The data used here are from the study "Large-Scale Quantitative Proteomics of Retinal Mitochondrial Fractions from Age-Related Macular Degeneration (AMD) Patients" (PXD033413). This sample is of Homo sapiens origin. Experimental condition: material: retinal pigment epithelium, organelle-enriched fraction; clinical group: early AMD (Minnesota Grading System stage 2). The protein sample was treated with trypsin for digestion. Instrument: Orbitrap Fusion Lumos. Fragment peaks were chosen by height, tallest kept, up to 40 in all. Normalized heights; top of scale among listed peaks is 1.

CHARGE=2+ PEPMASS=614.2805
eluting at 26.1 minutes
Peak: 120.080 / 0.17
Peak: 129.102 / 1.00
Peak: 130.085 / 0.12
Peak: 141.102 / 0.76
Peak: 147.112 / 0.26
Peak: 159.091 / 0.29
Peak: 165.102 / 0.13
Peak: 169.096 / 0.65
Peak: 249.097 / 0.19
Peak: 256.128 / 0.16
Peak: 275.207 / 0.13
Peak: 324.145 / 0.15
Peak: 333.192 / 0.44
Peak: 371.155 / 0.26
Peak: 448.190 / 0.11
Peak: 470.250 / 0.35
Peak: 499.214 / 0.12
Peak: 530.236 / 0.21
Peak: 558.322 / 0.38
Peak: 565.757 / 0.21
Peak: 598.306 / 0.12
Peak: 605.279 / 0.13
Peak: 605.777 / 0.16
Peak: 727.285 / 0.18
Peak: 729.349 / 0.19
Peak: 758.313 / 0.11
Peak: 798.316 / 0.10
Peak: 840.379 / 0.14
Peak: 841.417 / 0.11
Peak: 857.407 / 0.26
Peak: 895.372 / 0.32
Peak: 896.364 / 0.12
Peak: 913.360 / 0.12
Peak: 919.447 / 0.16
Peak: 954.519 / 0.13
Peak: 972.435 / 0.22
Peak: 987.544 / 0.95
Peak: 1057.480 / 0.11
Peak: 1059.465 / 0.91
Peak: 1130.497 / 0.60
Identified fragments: 129.102 is y1-H2O | 1059.465 is y8 | 141.102 is a2 | 169.096 is b2 | 1130.497 is y9 | 333.192 is y2 | 470.250 is y3 | 895.372 is b8 | 159.091 is W immonium | 857.407 is y6 | 147.112 is y1 | 371.155 is b4 | 972.435 is y7 | 530.236 is y8^2 | 565.757 is y9^2 | 729.349 is y5 | 256.128 is b3 | 605.777 is p-H2O^2 iso1 | 324.145 is internal HW | 840.379 is y6-NH3 | 605.279 is p-H2O^2 | 598.306 is y4 | 130.085 is y1-NH3 | 499.214 is b5 | 758.313 is b7 | 448.190 is b8^2
Proposed peptide: PASDQMQHWK - high
Mods: none
Calculated mass: 1226.5502 Da
Mass error: -3.1 ppm
Bond coverage: 9 of 9
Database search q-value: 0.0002
Organism: Homo sapiens
Peptide ends: one end was not made by the enzyme